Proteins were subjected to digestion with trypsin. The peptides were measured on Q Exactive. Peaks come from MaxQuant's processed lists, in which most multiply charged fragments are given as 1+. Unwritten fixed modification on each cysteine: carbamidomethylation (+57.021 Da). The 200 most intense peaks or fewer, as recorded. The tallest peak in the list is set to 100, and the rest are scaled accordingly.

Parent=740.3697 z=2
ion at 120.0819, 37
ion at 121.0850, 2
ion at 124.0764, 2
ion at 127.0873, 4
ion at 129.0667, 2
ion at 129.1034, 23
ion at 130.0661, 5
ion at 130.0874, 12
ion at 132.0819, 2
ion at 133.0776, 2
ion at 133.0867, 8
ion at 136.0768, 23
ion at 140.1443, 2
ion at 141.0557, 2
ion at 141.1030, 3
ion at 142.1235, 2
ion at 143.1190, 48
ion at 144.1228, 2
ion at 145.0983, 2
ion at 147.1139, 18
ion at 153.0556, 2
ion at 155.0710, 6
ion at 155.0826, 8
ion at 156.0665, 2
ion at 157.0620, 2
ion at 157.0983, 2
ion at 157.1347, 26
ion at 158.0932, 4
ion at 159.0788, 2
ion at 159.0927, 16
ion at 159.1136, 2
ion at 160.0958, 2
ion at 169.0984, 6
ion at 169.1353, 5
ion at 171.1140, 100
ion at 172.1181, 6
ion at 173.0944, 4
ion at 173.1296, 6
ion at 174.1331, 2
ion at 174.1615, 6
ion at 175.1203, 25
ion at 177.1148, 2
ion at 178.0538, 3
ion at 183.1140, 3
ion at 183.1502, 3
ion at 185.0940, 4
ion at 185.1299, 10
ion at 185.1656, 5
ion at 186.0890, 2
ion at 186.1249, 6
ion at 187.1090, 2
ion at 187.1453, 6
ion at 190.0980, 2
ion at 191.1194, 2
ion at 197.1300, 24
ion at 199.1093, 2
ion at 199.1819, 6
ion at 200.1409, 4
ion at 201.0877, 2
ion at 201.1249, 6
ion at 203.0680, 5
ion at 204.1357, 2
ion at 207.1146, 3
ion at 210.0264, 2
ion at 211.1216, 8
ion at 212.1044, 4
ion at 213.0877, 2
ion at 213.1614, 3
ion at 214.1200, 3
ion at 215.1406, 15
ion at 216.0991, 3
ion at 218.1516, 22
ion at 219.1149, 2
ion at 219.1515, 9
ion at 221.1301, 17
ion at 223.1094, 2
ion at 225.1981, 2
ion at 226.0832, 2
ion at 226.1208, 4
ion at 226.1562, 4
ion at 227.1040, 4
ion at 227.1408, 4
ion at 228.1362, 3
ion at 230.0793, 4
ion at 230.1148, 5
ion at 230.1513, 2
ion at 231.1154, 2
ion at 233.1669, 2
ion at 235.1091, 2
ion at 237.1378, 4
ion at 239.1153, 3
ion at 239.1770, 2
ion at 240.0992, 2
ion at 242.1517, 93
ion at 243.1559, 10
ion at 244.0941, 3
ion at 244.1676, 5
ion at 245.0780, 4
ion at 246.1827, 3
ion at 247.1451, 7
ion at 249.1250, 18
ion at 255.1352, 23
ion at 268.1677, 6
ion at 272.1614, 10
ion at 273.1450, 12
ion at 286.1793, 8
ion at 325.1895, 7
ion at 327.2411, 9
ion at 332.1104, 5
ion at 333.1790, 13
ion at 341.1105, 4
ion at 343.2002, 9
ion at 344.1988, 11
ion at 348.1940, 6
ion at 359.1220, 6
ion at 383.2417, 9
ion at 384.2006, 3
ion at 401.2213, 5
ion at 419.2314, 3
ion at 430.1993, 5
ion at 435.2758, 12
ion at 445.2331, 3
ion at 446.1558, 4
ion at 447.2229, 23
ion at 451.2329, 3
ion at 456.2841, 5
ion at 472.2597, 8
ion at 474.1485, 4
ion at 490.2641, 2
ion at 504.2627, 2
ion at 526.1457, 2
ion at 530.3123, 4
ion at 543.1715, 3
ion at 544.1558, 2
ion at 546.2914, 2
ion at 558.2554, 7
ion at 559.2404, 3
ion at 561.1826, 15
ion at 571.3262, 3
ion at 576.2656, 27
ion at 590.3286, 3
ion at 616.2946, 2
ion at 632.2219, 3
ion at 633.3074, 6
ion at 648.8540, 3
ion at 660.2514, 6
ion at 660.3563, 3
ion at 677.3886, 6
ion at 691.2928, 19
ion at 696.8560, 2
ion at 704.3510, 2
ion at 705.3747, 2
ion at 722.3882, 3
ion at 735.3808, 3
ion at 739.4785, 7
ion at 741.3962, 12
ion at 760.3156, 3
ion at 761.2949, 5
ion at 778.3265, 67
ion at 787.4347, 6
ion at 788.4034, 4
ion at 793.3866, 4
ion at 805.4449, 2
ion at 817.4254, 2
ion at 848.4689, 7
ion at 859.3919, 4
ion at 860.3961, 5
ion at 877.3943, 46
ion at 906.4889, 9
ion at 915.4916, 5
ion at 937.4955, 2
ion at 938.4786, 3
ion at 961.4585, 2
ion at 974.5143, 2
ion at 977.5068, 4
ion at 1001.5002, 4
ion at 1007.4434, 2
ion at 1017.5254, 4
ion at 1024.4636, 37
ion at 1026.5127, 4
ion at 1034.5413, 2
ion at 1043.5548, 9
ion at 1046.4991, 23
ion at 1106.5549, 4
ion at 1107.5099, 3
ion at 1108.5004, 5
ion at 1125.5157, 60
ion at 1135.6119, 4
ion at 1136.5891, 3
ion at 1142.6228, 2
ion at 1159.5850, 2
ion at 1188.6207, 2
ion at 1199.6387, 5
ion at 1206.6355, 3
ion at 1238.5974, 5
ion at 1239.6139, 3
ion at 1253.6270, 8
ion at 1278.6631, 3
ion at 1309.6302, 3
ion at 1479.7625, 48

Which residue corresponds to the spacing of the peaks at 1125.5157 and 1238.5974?
It works out to 113.0817, which fits leucine or isoleucine (L/I) (residue mass 113.0841).

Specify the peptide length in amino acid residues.
Its length is 14 residues.

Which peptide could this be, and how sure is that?
GLAITFVSDENDAK
ID confidence: confident

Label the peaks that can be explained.
120.0819 Imm-F, 121.0850 Imm-F M+1, 129.1034 y1-H2O, 130.0874 y1-NH3, 143.1190 a2, 144.1228 a2 M+1, 147.1139 y1, 157.1347 int. LA-CO, 159.1136 int. VS-CO, 169.0984 int. VS-H2O, 171.1140 b2, 172.1181 b2 M+1, 185.1299 int. LA, 187.1090 int. VS, 187.1453 int. IT-CO, 197.1300 int. IT-H2O, 200.1409 y2-H2O, 201.1249 y2-NH3, 203.0680 int. SD, 215.1406 int. IT, 216.0991 int. EN-CO, 218.1516 y2, 219.1515 int. FV-CO, 221.1301 int. TF-CO, 226.0832 int. EN-H2O, 230.0793 int. ND, 231.1154 int. TF-H2O, 242.1517 b3, 243.1559 b3 M+1, 244.0941 int. EN, 245.0780 int. DE, 247.1451 int. FV, 249.1250 int. TF, 268.1677 int. AIT-H2O, 286.1793 int. AIT, 332.1104 int. SDE, 333.1790 y3, 341.1105 int. DEN-H2O, 348.1940 int. TFV, 359.1220 int. DEN, 430.1993 y4-NH3, 446.1558 int. SDEN, 447.2229 y4, 456.2841 b5, 474.1485 int. DEND, 558.2554 y5-H2O, 559.2404 y5-NH3, 576.2656 y5, 691.2928 y6, 760.3156 y7-H2O, 761.2949 y7-NH3, 778.3265 y7, 859.3919 y8-H2O, 877.3943 y8, 1007.4434 y9-NH3, 1024.4636 y9, 1107.5099 y10-H2O, 1125.5157 y10, 1238.5974 y11, 1309.6302 y12

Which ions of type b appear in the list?
b2, b3 and b5.